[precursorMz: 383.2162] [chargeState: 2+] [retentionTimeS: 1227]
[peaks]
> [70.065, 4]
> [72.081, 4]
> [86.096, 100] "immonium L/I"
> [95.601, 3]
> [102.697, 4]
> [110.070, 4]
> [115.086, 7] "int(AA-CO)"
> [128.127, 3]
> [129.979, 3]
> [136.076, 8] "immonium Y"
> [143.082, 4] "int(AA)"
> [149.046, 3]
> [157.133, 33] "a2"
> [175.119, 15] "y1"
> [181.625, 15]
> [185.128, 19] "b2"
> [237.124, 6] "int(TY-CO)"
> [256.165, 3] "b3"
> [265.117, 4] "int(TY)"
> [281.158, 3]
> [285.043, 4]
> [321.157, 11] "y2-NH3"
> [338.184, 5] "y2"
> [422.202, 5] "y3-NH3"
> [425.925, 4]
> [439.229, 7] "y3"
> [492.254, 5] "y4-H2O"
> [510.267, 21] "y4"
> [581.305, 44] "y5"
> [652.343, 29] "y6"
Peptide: LAAATYR (0.99)
Chemical formula: C34H56N10O10
Calculated mass: 764.4181 Da
Precursor mass error: -0.3 ppm
Explained intensity: 85%
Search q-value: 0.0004
Neutral mass: 764.418 Da
Order not shown by the fragments: none

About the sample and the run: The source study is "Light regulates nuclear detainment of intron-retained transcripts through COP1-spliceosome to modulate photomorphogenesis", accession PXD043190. Organism of origin: Arabidopsis thaliana. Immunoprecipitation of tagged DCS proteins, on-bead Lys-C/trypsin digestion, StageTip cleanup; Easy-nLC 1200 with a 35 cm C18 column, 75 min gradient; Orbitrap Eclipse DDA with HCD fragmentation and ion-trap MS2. Sample conditions: genotype: DCS3 overexpression (HA tag); treatment: immunoprecipitation bait DCS3 (HA tag). Cleavage enzyme: trypsin. Fragmentation method: HCD.